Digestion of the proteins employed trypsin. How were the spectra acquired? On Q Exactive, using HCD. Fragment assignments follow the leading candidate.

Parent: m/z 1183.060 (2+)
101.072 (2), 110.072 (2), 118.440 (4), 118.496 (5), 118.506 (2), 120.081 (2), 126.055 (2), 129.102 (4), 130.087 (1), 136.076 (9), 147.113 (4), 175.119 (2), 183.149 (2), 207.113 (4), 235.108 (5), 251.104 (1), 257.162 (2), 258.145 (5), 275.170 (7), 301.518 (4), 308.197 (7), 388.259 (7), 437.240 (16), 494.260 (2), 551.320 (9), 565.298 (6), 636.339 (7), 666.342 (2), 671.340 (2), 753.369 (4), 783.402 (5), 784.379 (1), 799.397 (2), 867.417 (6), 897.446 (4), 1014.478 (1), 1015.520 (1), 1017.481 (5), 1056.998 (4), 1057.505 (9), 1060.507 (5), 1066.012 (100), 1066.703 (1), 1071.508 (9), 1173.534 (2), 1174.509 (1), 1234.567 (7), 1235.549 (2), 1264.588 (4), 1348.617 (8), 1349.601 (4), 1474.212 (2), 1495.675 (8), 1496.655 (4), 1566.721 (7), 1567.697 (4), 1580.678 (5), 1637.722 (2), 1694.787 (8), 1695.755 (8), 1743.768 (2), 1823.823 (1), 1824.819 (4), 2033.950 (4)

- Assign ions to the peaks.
  101.072 imm. Q; 120.081 imm. F; 129.102 y1-H2O; 130.087 y1-NH3; 136.076 imm. Y; 147.113 y1; 207.113 a2; 235.108 b2; 257.162 y2-H2O; 258.145 y2-NH3; 275.170 y2; 308.197 int PPL; 388.259 y3; 437.240 int PPLE; 494.260 int PPLEG; 551.320 y4; 565.298 int PPLEGA; 666.342 y5; 671.340 b6; 753.369 y6; 799.397 b8; 867.417 y7; 1014.478 y8; 1017.481 y18^2+; 1056.998 y19-H2O^2+; 1057.505 y19-NH3^2+; 1066.012 y19^2+; 1071.508 y9; 1234.567 y10; 1348.617 y11; 1495.675 y12; 1566.721 y13; 1694.787 y15; 1823.823 y16; 2033.950 y18

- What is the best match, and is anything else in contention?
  {"YAPPLEGAAFNYGFNSDYLQK": "secure"}